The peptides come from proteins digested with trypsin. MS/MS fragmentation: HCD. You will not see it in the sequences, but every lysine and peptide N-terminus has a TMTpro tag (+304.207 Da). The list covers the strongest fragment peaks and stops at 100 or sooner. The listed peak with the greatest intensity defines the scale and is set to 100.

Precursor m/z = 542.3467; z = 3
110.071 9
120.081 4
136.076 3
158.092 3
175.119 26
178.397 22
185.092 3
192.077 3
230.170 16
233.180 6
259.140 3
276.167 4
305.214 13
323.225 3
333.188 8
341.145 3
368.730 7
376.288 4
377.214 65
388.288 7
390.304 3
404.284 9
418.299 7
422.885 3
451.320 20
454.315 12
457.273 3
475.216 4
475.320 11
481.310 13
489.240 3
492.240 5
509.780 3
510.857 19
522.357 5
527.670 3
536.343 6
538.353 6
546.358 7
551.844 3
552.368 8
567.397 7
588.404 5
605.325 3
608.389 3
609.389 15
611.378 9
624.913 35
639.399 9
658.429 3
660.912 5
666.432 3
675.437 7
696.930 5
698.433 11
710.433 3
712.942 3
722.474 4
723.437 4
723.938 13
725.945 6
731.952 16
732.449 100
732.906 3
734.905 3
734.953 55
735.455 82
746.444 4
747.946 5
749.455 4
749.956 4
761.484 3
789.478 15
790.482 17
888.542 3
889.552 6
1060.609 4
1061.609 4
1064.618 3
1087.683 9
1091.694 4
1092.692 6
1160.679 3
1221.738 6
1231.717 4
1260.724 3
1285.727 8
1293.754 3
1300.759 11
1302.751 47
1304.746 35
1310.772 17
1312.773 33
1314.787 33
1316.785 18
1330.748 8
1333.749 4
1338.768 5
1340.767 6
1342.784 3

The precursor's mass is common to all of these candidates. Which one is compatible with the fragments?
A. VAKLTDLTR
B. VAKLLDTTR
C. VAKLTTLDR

B

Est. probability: 0.99
Assigned peaks: 377.21 -> y3+, 624.91 -> b6++, 175.12 -> y1+, 510.86 -> b4++, 305.21 -> cleaved tag, 454.32 -> b3++, 475.32 -> b2+, 404.28 -> b1+, 611.38 -> y8++, 675.44 -> b7++, 567.40 -> b5++, 1221.74 -> y8+, 536.34 -> parent-H2O+++, 492.24 -> y4+, 376.29 -> a1+, 276.17 -> y2+, 475.22 -> y4-NH3+, 158.09 -> y1-NH3+, 605.33 -> y5+, 666.43 -> b7-H2O++, 259.14 -> y2-NH3+